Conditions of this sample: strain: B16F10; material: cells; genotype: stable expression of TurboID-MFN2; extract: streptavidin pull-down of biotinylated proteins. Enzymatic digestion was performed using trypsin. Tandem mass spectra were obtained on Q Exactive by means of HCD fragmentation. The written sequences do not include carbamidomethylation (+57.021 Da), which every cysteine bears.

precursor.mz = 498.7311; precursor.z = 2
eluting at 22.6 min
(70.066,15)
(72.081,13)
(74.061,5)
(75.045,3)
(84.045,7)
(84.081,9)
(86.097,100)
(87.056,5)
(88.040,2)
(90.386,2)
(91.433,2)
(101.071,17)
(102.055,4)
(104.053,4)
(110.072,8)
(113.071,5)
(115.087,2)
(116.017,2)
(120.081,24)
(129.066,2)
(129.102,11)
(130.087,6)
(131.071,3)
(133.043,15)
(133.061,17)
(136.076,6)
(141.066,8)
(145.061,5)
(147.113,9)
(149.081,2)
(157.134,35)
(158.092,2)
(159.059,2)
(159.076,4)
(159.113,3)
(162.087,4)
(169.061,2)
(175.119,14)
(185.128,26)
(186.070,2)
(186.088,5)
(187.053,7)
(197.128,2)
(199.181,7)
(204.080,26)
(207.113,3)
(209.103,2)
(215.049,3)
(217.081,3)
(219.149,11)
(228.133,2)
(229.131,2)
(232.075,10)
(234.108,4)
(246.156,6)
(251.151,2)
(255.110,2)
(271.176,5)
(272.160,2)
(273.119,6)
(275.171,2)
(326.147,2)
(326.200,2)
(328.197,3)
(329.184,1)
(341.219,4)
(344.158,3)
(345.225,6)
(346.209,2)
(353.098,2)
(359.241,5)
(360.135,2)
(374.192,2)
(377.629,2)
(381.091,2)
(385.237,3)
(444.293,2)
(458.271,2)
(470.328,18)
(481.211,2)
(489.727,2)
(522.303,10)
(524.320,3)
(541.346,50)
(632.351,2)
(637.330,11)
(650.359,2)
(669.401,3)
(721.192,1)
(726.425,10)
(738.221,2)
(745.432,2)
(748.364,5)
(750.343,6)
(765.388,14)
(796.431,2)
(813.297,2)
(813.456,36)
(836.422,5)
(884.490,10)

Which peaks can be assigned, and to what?
imm(Q-NH3) 84.045; imm(L/I) 86.097; imm(D) 88.040; imm(Q) 101.071; a1 133.043; imm(Y) 136.076; y1-NH3 158.092; y1 175.119; a2 204.080; y2-NH3 229.131; b2 232.075; y2 246.156; y3 359.241; b3 360.135; y6-H2O++ 374.192; precursor-H2O++ 489.727; y4 522.303; y5 637.330; y6-NH3 748.364; y6 765.388; y7 836.422

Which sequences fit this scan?
1. CAQDYLAR (99%)
Apparently also in the isolation window: LASGQPVGLR (2+), giving b2 185.128; b3 272.160; b4 329.184; y3 345.225; y4 444.293; y5 541.346; y6 669.401; y7 726.425; y8 813.456; y9 884.490